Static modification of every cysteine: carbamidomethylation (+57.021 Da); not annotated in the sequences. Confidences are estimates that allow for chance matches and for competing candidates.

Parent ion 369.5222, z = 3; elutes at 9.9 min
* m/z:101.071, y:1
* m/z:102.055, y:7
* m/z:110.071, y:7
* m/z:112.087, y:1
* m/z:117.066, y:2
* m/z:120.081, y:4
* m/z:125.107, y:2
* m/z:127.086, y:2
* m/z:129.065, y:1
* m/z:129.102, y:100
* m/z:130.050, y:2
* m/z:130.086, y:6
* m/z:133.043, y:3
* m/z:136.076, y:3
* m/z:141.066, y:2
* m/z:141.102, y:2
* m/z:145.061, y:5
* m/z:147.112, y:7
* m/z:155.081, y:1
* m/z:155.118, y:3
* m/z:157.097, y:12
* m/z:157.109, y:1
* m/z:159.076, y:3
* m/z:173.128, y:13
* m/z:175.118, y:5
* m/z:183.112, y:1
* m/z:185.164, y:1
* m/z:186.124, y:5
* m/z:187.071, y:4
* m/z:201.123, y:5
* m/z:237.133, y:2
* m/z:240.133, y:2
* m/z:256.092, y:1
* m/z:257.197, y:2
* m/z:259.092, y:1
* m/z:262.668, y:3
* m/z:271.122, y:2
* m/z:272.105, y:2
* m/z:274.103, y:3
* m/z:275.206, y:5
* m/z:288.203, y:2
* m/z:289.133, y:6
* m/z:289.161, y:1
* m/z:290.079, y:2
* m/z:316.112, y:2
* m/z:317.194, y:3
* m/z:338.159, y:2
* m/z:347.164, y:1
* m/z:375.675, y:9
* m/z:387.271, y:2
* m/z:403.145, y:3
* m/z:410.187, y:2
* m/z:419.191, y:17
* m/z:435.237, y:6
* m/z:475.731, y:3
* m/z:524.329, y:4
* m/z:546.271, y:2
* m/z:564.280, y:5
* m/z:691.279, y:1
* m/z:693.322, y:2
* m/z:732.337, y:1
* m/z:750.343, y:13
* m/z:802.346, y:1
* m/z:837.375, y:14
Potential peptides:
1. GVLSGEECKK - very strong, 99%
Molecular formula: C45H79N13O17S
Precursor mass error: +0.9 ppm
Intensity explained: 80%
Protein match: Fanconi anemia group I protein (FANCI, Q9NVI1)
Residues: 149-158
Observed mass: 1105.545 Da
Order taken from the database: G1-V2
Peak identities:
129.102,a2
419.191,y7^2
837.375,y7
750.343,y6
173.128,int. LS-28
157.097,b2
375.675,y6^2
102.055,immonium E
147.112,y1
289.133,int. CK
435.237,y3
130.086,y1-17
145.061,int. SG
564.280,y4
201.123,int. LS
275.206,y2
187.071,int. GE
274.103,int. SGE
133.043,immonium C(cam)
159.076,int. GE-28
403.145,int. SGEE
475.731,y8^2
546.271,y4-18
117.066,int. SG-28
338.159,y5-18^2
693.322,y5
290.079,int. EC
410.187,y7-18^2
257.197,y2-18
316.112,int. GEE
256.092,int. SGE-18
347.164,y5^2
732.337,y6-18
183.112,int. LS-18
259.092,int. EE

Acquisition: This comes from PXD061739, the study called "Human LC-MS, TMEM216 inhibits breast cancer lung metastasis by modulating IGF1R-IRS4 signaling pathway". The sample was obtained from Homo sapiens. Conditions of this sample: strain: 293FT; material: cells; genotype: Flag-TMEM216 expression; treatment: Flag pull-down, bait TMEM216; extract: anti-Flag affinity eluate, SDS-PAGE gel band. Digest: trypsin. Instrument used: Q Exactive. Fragmentation used: HCD.